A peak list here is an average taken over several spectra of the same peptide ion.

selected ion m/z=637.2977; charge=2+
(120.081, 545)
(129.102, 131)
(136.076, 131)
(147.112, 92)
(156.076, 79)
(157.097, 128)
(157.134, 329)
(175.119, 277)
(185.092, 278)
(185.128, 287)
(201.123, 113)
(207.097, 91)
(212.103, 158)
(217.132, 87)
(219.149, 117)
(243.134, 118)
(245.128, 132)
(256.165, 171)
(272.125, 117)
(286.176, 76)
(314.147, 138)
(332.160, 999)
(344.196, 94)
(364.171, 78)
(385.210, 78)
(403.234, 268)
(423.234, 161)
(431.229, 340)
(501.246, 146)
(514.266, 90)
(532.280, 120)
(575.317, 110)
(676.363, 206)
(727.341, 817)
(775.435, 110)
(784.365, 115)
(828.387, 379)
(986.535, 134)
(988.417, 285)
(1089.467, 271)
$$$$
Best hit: LATC(cam)TPEYYR, probability 0.99
Modifications: carbamidomethylation on C4 | Molecular formula: C56H84N14O18S | Theoretical neutral mass: 1272.5809 Da | Intensity explained: 37% | Bonds covered: 6 of 9 | Protein: Leucine--tRNA ligase (leuS, P07813) | Location: 125-134 | Protein's organism: Escherichia coli | Residues the ladder does not order: L1-A2, P6-E7
What each peak is: [(727.341, "y5"), (828.387, "y6"), (157.134, "a2"), (185.128, "b2"), (988.417, "y7"), (175.119, "y1"), (1089.467, "y8"), (501.246, "y3"), (136.076, "Y immonium"), (364.171, "y5 2+"), (286.176, "b3")]

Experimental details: The sample originates from Escherichia coli. Peptide fragmentation: HCD.